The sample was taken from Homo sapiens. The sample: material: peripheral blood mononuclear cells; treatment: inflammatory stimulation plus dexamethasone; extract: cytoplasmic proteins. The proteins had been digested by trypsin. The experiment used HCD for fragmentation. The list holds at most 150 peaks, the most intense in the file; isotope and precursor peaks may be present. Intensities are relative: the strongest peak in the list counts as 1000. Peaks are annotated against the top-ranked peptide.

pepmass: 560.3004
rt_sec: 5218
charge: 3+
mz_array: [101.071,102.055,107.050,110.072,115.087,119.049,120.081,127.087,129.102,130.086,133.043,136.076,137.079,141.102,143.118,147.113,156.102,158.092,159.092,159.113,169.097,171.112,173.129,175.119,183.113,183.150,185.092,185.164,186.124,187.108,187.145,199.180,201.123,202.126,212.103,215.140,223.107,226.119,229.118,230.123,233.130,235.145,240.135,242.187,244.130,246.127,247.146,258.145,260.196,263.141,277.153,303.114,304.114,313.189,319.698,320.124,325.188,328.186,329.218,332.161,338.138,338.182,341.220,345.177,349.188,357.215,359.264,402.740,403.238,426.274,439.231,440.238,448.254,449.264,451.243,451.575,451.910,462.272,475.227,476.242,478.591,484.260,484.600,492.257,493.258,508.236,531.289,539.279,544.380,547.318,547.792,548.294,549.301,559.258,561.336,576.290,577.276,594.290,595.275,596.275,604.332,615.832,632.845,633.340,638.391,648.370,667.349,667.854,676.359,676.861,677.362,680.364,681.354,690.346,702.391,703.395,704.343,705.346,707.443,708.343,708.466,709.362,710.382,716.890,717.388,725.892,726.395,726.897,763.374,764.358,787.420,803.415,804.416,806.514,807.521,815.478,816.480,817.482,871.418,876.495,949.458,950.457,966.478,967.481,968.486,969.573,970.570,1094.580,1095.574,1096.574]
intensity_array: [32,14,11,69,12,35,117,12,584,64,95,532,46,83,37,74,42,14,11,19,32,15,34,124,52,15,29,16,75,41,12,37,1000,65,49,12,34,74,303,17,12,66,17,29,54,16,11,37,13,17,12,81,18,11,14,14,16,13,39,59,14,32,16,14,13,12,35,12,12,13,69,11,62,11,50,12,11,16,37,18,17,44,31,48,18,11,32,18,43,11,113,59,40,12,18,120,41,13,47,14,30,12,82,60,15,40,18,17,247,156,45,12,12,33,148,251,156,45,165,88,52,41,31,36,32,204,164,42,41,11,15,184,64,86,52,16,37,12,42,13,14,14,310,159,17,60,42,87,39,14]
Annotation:
101.071  Q immonium
110.072  H immonium
136.076  Y immonium
137.079  Y immonium iso1
143.118  int GL-28
158.092  y1-17
159.113  int VS-28
169.097  int VS-18
171.112  int GL
175.119  y1
187.108  int VS
201.123  a2
202.126  a2 iso1
226.119  int VSG-18
229.118  b2
230.123  b2 iso1
235.145  int YV-28
240.135  int SGL-18
242.187  int LK
244.130  int VSG
258.145  int SGL
263.141  int YV
328.186  b3
338.182  y2
357.215  b7^2
439.231  y3
440.238  y3 iso1
451.243  y11^3
451.575  y11^3 iso1
451.910  y11^3 iso2
462.272  int GLKY
475.227  y7-17^2
539.279  y8-17^2
547.792  y8^2
548.294  y8^2 iso1
576.290  y4
604.332  y9^2
632.845  y10^2
667.349  y11-18^2
667.854  y11-18^2 iso1
676.359  y11^2
676.861  y11^2 iso1
677.362  y11^2 iso2
704.343  y5
705.346  y5 iso1
716.890  y12-18^2
717.388  y12-18^2 iso1
725.892  y12^2
726.395  y12^2 iso1
726.897  y12^2 iso2
803.415  y6
804.416  y6 iso1
876.495  b8
949.458  y7-17
950.457  y7-17 iso1
966.478  y7
967.481  y7 iso1
968.486  y7 iso2
1094.580  y8
1095.574  y8 iso1
1096.574  y8 iso2
Leading candidate: DIVSGLKYVQHTYR, probability 0.99
Modifications: none; Explained intensity: 58%; Protein match: Rho GDP-dissociation inhibitor 2 (ARHGDIB, P52566); Residues: 118-131; Taxon: Homo sapiens; Precursor neutral mass: 1677.879 Da; Order taken from the database: D1-I2